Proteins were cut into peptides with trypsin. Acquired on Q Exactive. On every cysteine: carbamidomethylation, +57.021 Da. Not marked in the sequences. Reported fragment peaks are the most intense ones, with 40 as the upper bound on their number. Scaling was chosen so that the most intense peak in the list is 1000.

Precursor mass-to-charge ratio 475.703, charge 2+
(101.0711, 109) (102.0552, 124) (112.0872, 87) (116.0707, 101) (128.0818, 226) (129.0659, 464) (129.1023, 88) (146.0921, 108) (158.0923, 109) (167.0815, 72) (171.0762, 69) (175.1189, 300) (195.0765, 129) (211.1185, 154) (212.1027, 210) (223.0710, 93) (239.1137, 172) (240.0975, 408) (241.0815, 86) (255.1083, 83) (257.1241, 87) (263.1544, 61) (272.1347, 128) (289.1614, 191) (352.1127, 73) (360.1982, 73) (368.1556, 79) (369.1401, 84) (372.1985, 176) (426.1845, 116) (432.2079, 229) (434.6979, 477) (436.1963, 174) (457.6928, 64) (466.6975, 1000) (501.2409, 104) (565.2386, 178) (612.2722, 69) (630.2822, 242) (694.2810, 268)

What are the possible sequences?
QQEEM(ox)NR, probability 0.99

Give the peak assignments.
175.12 = y1; 289.16 = y2; 436.20 = y3; 565.24 = y4; 694.28 = y5; 257.12 = b2; 158.09 = y1-NH3; 272.13 = y2-NH3; 372.20 = y3-CH4SO; 501.24 = y4-CH4SO; 630.28 = y5-CH4SO; 239.11 = b2-H2O; 240.10 = b2-NH3; 368.16 = b3-H2O; 369.14 = b3-NH3; 101.07 = a1; 466.70 = parent-H2O++; 102.06 = imm(E); 112.09 = imm(R-NH3)

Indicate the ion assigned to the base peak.
m/z 466.6975 = parent-H2O++; the whole peptide after loss of water.

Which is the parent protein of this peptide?
BMA-MYO-3 (Bma-myo-3, A0A1P6BIP7), residues 1012 to 1018.